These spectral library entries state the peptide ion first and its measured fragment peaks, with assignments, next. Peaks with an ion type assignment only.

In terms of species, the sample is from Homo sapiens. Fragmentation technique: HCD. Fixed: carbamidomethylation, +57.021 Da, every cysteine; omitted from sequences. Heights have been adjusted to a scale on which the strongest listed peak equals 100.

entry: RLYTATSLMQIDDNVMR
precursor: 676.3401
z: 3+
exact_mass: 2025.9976
mz: [749.321, 906.507, 775.412, 862.410, 519.272, 634.296, 793.421, 878.511, 175.119, 973.449, 260.107, 306.159, 990.468, 1165.620, 1037.545, 605.339, 405.227, 516.291, 136.076, 486.730, 444.750, 534.310, 388.206, 245.130, 217.137, 157.109]
int: [100, 86, 65, 60, 52, 50, 50, 33, 32, 28, 24, 24, 14, 14, 13, 12, 11, 10, 10, 9, 8, 7, 7, 6, 5, 4]
label: ["y6", "b8", "b7-H2O", "y7", "y4", "y5", "b7", "a8", "y1", "y8-NH3", "int MQ", "y2", "y8", "b10", "b9", "b5", "y3", "b4-H2O", "Imm-Y", "y8-H2O++", "b8-H2O++", "b4", "y3-NH3", "int LM", "int LM-CO", "y1-H2O"]
Confidence: 0.99

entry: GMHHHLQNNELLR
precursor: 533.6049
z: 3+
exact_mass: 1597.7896
mz: [110.072, 758.416, 600.247, 175.119, 637.341, 275.126, 869.444, 528.266, 886.480, 421.203, 478.215, 530.333, 999.542, 527.932, 326.129, 401.290, 568.811, 161.075, 251.149]
int: [100, 77, 69, 51, 42, 41, 27, 26, 23, 23, 18, 18, 16, 15, 15, 14, 14, 12, 9]
label: ["Imm-H", "y6", "b5", "y1", "y10++", "int HH", "y7-NH3", "precursor-NH3+++ iso1", "y7", "b7++", "b8++", "y4", "y8", "precursor-NH3+++", "b3", "y3", "y9++", "a2", "int HL"]
Confidence: 0.99

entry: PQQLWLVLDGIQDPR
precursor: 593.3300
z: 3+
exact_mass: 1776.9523
mz: [272.173, 766.428, 800.394, 685.366, 913.478, 653.344, 467.264, 354.179, 865.497, 515.261, 175.120, 226.120, 159.093, 625.349, 738.436, 185.166, 628.344, 286.141, 1012.542, 895.467, 255.146, 213.161, 387.202, 439.270, 636.319, 229.120, 328.187, 450.238, 782.386, 300.171, 837.506, 848.479, 428.234, 242.151]
int: [100, 36, 35, 25, 22, 21, 18, 17, 15, 13, 7, 6, 5, 5, 4, 4, 4, 4, 4, 4, 4, 4, 3, 3, 3, 3, 3, 2, 2, 1, 1, 1, 1, 1]
label: ["y2", "b6", "y7", "y6", "y8", "b5", "b4", "b3", "b7", "y4", "y1", "b2", "Imm-W", "a5", "a6", "int LV-CO", "y5", "int LDG", "y9", "y8-H2O", "y2-NH3", "int LV", "y3", "a4", "b5-NH3", "int LD", "int VLD", "b4-NH3", "y7-H2O", "int LW", "a7", "b7-NH3", "int QLW", "int QL"]
Confidence: 0.99